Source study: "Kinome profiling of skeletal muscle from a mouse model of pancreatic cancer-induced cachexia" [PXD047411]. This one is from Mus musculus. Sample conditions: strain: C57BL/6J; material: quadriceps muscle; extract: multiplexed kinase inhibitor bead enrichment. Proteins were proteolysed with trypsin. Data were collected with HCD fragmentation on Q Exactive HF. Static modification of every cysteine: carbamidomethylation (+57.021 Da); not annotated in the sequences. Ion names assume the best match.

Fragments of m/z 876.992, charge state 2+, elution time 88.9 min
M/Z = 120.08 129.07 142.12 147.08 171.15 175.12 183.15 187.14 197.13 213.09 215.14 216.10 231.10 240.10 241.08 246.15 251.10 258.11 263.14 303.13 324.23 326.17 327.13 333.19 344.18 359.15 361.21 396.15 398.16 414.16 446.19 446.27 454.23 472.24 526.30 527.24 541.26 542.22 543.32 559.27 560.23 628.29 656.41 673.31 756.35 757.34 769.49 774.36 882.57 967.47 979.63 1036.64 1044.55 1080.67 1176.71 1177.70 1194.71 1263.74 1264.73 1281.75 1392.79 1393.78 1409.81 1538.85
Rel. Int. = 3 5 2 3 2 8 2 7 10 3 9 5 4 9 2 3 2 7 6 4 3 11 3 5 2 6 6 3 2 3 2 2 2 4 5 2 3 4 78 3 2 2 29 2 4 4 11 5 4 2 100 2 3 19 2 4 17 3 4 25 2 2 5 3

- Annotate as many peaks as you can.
  y1 175.12, y2 246.15, y3 333.19, y4 446.27, y5 543.32, y6 656.41, y7 769.49, y8 882.57, y9 979.63, y10 1080.67, y11 1194.71, y12 1281.75, y13 1409.81, y14 1538.85, b2 215.14, b3 344.18, b4 472.24, b5 559.27, b6 673.31, b7 774.36, y5-17 526.30, y11-18 1176.71, y12-18 1263.74, y13-17 1392.79, b2-18 197.13, b3-18 326.17, b4-18 454.23, b5-18 541.26, b7-18 756.35, b7-17 757.34, b9-17 967.47, a2 187.14, internal TE-18 213.09, internal QS 216.10, internal TE 231.10, internal EQ-18 240.10, internal EQ 258.11, internal SNT 303.13, internal PLL 324.23, internal TEQ 359.15, internal TEQS 446.19, y13-17 iso1 1393.78

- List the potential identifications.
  {"LTEQSNTPLLLPLSAR": "99%"}

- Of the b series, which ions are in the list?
  b2, b3, b4, b5, b6 and b7.

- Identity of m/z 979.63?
  The peak at m/z 979.63 belongs to y9, i.e. the last 9 residues (PLLLPLSAR), charge 1+.

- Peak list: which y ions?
  y1, y2, y3, y4, y5, y6, y7, y8, y9, y10, y11, y12, y13 and y14.

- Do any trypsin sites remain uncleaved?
  No missed cleavages.